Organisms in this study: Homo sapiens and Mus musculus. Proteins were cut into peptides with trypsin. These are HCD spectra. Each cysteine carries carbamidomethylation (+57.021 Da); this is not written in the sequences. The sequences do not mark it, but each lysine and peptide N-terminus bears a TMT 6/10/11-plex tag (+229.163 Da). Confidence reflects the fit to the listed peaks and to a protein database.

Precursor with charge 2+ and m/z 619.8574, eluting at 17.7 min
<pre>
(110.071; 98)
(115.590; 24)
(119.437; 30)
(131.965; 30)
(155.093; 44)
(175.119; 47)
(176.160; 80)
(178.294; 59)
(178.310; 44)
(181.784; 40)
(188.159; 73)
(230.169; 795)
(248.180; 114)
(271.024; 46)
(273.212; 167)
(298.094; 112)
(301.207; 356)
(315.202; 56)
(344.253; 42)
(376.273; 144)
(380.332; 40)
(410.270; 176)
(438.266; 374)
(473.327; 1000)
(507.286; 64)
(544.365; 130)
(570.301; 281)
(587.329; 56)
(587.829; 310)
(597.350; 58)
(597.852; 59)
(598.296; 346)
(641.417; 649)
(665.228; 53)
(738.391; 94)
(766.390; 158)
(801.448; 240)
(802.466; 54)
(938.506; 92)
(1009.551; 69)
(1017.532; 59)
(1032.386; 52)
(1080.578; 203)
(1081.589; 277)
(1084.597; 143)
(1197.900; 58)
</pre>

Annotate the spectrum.
m/z 376.273: y1
m/z 473.327: y2
m/z 544.365: y3
m/z 641.417: y4
m/z 801.448: y5
m/z 938.506: y6
m/z 301.207: b1
m/z 438.266: b2
m/z 598.296: b3
m/z 766.390: b5
m/z 273.212: a1
m/z 410.270: a2
m/z 570.301: a3
m/z 738.391: a5
m/z 298.094: HC internal
m/z 110.071: imm. H
m/z 230.169: intact tag

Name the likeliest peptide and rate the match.
AHCPAPK
Confidence: 0.99

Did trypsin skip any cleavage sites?
No site was missed.

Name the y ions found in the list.
y1, y2, y3, y4, y5 and y6.

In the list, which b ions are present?
b1, b2, b3 and b5.

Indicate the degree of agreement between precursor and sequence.
Since the calculated m/z is 619.8576, the error works out to -0.4 ppm.